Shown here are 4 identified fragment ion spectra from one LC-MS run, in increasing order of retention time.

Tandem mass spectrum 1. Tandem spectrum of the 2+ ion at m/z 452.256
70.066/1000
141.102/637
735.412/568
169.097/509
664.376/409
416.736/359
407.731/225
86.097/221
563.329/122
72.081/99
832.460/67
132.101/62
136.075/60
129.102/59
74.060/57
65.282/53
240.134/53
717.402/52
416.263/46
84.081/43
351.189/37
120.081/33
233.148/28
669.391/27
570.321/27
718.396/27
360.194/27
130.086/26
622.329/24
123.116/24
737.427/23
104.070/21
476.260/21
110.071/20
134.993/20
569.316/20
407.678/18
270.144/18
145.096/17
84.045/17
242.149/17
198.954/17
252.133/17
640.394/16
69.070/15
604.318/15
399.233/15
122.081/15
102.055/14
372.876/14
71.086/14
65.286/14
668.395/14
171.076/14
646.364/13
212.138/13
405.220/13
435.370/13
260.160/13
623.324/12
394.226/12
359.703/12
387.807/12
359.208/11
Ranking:
1. APATFRQL - 0.99
Intensity explained: 83% | Bond coverage: 7 of 7 | Protein match: N-acetyltransferase 8 (NAT8, Q9UHE5) | Position in protein: 29-36 | Neutral mass: 902.497 Da
Fragment matches: [(70.066, "Imm-P"), (141.102, "a2"), (735.412, "y6"), (169.097, "b2"), (664.376, "y5"), (416.736, "y7^2+"), (407.731, "y7-18^2+"), (86.097, "Imm-L/I"), (563.329, "y4"), (832.460, "y7"), (132.101, "y1"), (74.060, "Imm-T"), (240.134, "b3"), (717.402, "y6-18"), (416.263, "y3"), (120.081, "Imm-F"), (476.260, "ATFR internal"), (270.144, "PAT internal"), (84.045, "Imm-Q-17"), (242.149, "y2-18"), (252.133, "PAT-18 internal"), (399.233, "y3-17"), (646.364, "y5-18"), (212.138, "a3"), (260.160, "y2"), (359.208, "y6-18^2+")]

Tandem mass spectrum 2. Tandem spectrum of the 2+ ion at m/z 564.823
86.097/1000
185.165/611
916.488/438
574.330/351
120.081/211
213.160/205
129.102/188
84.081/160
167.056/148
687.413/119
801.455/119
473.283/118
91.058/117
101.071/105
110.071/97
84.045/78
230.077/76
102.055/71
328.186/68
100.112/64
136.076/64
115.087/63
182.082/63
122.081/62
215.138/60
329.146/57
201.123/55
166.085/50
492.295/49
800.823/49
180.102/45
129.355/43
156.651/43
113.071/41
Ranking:
1. LVDNITGQRL - 0.99
Intensity explained: 67% | Bond coverage: 5 of 9 | Protein match: Plectin (PLEC, Q15149) | Position in protein: 4439-4448 | Neutral mass: 1127.631 Da
Fragment matches: [(86.097, "Imm-L/I"), (185.165, "a2"), (916.488, "y8"), (574.330, "y5"), (213.160, "b2"), (687.413, "y6"), (801.455, "y7"), (473.283, "y4"), (101.071, "Imm-Q"), (84.045, "Imm-Q-17"), (230.077, "DN internal"), (328.186, "b3"), (215.138, "IT internal"), (329.146, "VDN internal")]

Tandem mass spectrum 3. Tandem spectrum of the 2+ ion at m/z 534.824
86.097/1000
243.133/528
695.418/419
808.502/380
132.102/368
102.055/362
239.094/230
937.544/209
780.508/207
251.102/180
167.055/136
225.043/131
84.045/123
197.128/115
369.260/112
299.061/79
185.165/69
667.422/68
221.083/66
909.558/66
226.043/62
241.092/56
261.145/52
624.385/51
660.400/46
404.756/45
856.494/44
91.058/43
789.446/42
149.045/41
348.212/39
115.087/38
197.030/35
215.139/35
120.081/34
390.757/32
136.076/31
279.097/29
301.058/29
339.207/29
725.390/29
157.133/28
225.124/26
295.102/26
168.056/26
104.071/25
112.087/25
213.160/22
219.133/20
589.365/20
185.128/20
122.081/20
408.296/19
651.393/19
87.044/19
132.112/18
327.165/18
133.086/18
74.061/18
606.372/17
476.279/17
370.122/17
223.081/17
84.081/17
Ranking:
1. LVRPGTALEL - 0.99
Intensity explained: 69% | Bond coverage: 6 of 9 | Protein match: Desmoplakin (DSP, P15924) | Position in protein: 2282-2291 | Neutral mass: 1067.633 Da
Fragment matches: [(86.097, "Imm-L/I"), (243.133, "y2-18"), (695.418, "b7"), (808.502, "b8"), (132.102, "y1"), (102.055, "Imm-E"), (937.544, "b9"), (780.508, "a8"), (84.045, "Imm-E-18"), (369.260, "b3"), (185.165, "a2"), (667.422, "a7"), (261.145, "y2"), (624.385, "b6"), (404.756, "b8^2+"), (856.494, "y8"), (348.212, "b7^2+"), (339.207, "b7-18^2+"), (157.133, "AL-28 internal"), (112.087, "Imm-R-17"), (213.160, "b2"), (185.128, "AL internal"), (327.165, "PGTA internal"), (74.061, "Imm-T"), (606.372, "b6-18")]

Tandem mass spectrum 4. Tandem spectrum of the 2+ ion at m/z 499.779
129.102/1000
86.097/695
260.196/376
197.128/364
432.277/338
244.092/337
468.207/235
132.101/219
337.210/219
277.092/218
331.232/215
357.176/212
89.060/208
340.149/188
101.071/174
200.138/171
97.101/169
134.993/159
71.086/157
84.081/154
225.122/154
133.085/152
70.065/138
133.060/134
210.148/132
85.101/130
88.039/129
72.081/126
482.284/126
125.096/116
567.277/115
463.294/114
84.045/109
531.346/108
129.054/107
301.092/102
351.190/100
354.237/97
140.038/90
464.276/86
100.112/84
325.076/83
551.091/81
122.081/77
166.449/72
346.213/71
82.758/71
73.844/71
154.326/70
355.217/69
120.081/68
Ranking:
1. (-17.03)-QLDQVTAKL - 0.99
Intensity explained: 44% | Bond coverage: 7 of 8 | Protein match: Early endosome antigen 1 (EEA1, Q15075) | Position in protein: 689-697 | Neutral mass: 997.543 Da
Fragment matches: [(86.097, "Imm-L/I"), (260.196, "y2"), (197.128, "a2"), (432.277, "y4"), (468.207, "b4"), (132.101, "y1"), (331.232, "y3"), (357.176, "LDQ internal"), (340.149, "b3"), (101.071, "Imm-Q"), (84.081, "Imm-K-17"), (225.122, "b2"), (88.039, "Imm-D"), (72.081, "Imm-V"), (567.277, "b5"), (84.045, "a1"), (531.346, "y5")]

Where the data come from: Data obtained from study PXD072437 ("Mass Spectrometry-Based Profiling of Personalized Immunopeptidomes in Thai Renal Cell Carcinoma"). Material from Homo sapiens was analysed. Peptides analyzed as is, no protease digest. Instrument used: Q Exactive HF.